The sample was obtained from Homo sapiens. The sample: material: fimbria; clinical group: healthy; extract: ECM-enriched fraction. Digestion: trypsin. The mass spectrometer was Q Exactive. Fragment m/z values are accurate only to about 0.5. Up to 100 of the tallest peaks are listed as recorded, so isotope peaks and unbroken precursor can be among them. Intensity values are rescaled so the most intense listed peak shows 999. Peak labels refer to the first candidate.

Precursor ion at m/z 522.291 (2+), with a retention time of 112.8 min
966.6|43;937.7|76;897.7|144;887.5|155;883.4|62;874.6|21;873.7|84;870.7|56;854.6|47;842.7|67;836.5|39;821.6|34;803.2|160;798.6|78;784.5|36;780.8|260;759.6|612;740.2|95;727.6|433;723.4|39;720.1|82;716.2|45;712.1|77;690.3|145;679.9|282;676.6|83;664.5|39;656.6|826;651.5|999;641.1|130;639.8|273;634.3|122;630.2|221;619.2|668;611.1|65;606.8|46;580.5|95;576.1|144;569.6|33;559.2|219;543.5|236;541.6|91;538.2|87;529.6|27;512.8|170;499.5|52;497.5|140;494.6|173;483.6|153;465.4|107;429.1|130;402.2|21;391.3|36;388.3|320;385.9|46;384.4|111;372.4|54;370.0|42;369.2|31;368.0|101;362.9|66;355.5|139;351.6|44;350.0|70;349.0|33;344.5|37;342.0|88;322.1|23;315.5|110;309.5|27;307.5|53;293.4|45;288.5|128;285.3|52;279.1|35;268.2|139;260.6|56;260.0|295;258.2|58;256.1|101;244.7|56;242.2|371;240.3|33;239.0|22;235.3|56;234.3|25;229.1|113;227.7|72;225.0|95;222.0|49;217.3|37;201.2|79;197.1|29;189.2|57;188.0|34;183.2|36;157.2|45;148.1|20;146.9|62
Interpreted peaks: 157.2 = b1, 242.2 = y2-H2O, 268.2 = b2-NH3, 285.3 = b2, 388.3 = y3, 543.5 = b4, 656.6 = b5, 759.6 = y6, 784.5 = b6, 887.5 = y7, 897.7 = b7
Peptide: (+43.01)-LQEEIQLK
Conf.: very likely
Theoretical neutral mass: 1042.5659 Da | Explained intensity: 24% | Backbone bonds with an ion: 6 of 7 | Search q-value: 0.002 | Source protein: Desmin (DES, P17661) | Residues: 194-201 | Protein's organism: Homo sapiens | Observed mass: 1042.567 Da | Residues the ladder does not order: none